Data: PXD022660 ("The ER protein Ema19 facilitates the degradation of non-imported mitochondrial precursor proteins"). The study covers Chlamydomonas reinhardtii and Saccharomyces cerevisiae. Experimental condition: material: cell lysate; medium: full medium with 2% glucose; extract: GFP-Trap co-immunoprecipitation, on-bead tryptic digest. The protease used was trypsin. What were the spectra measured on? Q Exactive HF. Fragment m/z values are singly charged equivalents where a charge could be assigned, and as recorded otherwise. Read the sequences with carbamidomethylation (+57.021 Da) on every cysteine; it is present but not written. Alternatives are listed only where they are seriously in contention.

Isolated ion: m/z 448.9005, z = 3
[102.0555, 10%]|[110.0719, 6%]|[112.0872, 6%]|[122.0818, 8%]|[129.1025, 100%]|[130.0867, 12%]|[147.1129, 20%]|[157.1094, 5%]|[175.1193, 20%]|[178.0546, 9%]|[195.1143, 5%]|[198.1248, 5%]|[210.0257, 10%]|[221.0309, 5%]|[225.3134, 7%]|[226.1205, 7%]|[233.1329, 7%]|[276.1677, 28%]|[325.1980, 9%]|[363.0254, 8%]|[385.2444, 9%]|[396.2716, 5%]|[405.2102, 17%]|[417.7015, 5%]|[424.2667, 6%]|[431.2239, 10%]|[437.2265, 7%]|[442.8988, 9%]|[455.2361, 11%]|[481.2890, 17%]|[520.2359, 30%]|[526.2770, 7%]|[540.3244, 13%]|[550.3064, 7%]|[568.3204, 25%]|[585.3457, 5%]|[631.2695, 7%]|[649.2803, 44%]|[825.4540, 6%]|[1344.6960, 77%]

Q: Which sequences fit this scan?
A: RPAVGSKEDETR - 99%

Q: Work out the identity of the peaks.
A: y1+ (175.1193); y2+ (276.1677); y3+ (405.2102); y4+ (520.2359); y5+ (649.2803); b3+ (325.1980); b4+ (424.2667); b5+ (481.2890); b6+ (568.3204); b8+ (825.4540); y1-H2O+ (157.1094); y5-H2O+ (631.2695); b6-H2O+ (550.3064); a4+ (396.2716); a6+ (540.3244); precursor-H2O+++ (442.8988); precursor+ (1344.6960); immonium E (102.0555); immonium R-NH3 (112.0872)

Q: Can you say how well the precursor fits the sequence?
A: m/z (calc) = 448.9004; error = +0.2 ppm.